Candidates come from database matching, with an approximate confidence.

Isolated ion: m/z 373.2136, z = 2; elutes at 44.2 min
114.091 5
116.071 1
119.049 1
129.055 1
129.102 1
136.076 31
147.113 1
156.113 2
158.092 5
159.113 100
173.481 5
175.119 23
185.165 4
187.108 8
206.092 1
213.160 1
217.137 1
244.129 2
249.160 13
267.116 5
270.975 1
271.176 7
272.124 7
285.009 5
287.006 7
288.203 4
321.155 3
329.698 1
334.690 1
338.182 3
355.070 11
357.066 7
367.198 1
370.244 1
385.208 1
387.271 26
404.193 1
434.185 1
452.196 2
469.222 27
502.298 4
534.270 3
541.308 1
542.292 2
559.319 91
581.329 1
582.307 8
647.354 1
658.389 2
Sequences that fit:
1. SVALNGGK (confidence 65%)
2. VSDGVLR (confidence 10%)
The evidence is split between these peptides.
Fragment matches, taking the likeliest candidate:
159.113  a2
559.319  y6
187.108  b2
658.389  y7
244.129  y3-NH3
542.292  b6
129.102  y1-H2O
147.113  y1
329.698  y7++

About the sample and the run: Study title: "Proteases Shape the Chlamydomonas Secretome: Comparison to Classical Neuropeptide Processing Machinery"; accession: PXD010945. The sample analysed here came from Chlamydomonas reinhardtii. Proteins were subjected to digestion with trypsin. Acquisition: HCD on Orbitrap Fusion.